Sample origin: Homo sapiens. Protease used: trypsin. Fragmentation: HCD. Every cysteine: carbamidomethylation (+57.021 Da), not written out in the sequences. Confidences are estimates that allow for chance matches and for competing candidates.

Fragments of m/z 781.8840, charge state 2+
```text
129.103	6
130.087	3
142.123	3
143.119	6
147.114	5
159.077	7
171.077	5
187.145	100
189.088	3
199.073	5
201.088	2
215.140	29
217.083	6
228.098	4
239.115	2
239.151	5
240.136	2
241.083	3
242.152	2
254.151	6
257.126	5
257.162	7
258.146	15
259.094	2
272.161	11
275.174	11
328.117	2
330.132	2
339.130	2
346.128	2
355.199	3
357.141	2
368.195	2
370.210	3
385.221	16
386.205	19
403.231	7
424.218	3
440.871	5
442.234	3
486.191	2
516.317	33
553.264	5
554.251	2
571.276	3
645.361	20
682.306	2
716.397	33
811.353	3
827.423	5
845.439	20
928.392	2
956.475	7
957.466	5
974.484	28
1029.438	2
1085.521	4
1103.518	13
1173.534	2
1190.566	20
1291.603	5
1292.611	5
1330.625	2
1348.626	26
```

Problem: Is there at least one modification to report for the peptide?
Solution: None to report.

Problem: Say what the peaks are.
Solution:
147.11,y1
275.17,y2
403.23,y3
516.32,y4
645.36,y5
716.40,y6
845.44,y7
974.48,y8
1103.52,y9
1190.57,y10
1291.60,y11
1348.63,y12
215.14,b2
272.16,b3
129.10,y1-18
130.09,y1-17
257.16,y2-18
258.15,y2-17
385.22,y3-18
386.21,y3-17
827.42,y7-18
956.48,y8-18
957.47,y8-17
1085.52,y9-18
1173.53,y10-17
1330.63,y12-18
254.15,b3-18
355.20,b4-18
442.23,b5-18
571.28,b6-18
1029.44,b10-18
187.15,a2
159.08,internal GT
171.08,internal TS-18
189.09,internal TS
199.07,internal SE-18
201.09,internal EA
217.08,internal SE
241.08,internal EE-18
242.15,internal LQ
257.13,internal QQ
259.09,internal EE
328.12,internal SEE-18
330.13,internal EEA
346.13,internal SEE
370.21,internal LQQ
1292.61,y11+i

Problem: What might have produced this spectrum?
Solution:
1. TLGTSEEEAELQQK | 0.99

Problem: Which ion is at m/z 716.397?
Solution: The peak at m/z 716.397 comes from y6, that is, the last 6 residues (AELQQK), charge 1+.

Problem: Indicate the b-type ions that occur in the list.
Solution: b2 and b3.

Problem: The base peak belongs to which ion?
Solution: m/z 187.145 is identified as a2, representing the first 2 residues (TL), charge 1+, minus CO.

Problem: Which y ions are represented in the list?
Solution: y1, y2, y3, y4, y5, y6, y7, y8, y9, y10, y11 and y12.